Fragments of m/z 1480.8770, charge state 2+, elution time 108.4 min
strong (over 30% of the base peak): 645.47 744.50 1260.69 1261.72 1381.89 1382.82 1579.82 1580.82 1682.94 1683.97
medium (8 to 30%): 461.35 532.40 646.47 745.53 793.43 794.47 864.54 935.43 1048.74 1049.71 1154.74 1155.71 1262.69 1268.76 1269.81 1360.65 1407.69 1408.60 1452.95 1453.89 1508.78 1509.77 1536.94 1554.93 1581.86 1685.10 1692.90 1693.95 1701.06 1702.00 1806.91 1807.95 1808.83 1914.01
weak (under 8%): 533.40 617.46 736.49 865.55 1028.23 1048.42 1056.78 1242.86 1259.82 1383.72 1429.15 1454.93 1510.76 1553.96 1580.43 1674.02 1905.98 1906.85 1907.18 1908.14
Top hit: [+304.2071]-GVAIVPTLVNIATFPDLAAGGEVK[+304.2071]
Posterior probability: 90%
Modified residues: a TMTpro tag on the N-terminus and a TMTpro tag on K24; Precursor error: +5.1 ppm; Backbone bonds with an ion: 15 of 23; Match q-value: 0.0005; Protein match: Aminopeptidase YpdF (MP-, MA-, MS-, AP-, NP-specific) (KY5_1775c, A0A291Q5N2); Position in protein: 228-251; Taxon: Streptomyces formicae; Measured neutral mass: 2959.739 Da; Stretches of unproven order: G1-V2, A3-I4, P6-L8, P15-D16, G21-K24
Identified fragments: {"y10": 1260.69, "y10 isotope": 1261.72, "b5": 744.50, "b14-NH3": 1683.97, "b11": 1381.89, "b11 isotope": 1382.82, "b14-H2O": 1682.94, "y13": 1579.82, "b4": 645.47, "b5 isotope": 745.53, "y11": 1407.69, "y15 isotope": 1807.95, "b9": 1154.74, "y11 isotope": 1408.60, "y15": 1806.91, "y12": 1508.78, "b3 or y2-H2O": 532.40, "b12": 1452.95, "y5": 793.43, "y6": 864.54, "b4 isotope": 646.47, "y14 isotope": 1693.95, "b14": 1701.06, "b2": 461.35, "b10": 1268.76, "y8": 1048.74, "b14-NH3 isotope": 1685.10, "b13-NH3": 1536.94, "y14": 1692.90, "b10 isotope": 1269.81, "y5 isotope": 794.47, "y7": 935.43, "y16 isotope": 1906.85, "y16": 1905.98, "y6 isotope": 865.55, "a4": 617.46, "b13": 1553.96, "y4": 736.49}

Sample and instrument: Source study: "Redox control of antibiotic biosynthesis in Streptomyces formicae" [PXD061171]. The sample material stems from Streptomyces formicae. The sample: material: whole-cell biomass; medium: SFM agar; time: 5 days growth. The digestion used trypsin. Setup: Orbitrap Eclipse, CID. Fragments were measured at unit resolution, so match them within 0.5 m/z.